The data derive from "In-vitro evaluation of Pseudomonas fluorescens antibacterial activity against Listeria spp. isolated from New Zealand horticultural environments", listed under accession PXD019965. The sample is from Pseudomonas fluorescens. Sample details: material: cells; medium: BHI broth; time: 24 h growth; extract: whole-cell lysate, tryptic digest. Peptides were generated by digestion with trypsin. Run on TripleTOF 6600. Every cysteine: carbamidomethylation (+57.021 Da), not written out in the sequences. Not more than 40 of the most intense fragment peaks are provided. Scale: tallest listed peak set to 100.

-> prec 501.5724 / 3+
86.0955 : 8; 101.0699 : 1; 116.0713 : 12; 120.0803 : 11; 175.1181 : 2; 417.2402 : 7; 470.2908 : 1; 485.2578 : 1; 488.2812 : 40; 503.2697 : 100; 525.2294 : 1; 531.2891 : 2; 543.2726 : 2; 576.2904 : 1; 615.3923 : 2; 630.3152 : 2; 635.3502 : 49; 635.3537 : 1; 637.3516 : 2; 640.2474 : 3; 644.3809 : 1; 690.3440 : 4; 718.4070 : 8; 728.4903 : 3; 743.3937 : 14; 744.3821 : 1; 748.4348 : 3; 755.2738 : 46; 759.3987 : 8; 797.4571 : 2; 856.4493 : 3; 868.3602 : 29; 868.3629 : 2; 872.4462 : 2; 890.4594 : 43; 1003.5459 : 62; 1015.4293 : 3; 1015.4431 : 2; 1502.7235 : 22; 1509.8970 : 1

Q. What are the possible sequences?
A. HIGGCDDLFALER
Confidence in the match: almost certain, 99%

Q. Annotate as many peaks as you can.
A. {"y5": 635.3502, "b7": 755.2738, "y4": 488.2812, "immonium F": 120.0803, "immonium L/I": 86.0955, "y3": 417.2402, "b6": 640.2474, "y6": 748.4348, "b9": 1015.4293, "b8": 868.3629, "y1": 175.1181, "b5": 525.2294}

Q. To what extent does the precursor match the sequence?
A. Since the calculated m/z is 501.5734, the error works out to -2.0 ppm.

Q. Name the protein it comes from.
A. Glutaredoxin (BFW87_13220, A0A1T2YSF8), residues 62 to 74; the same sequence is also encoded elsewhere (other genes: 2).

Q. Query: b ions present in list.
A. b5, b6, b7, b8 and b9.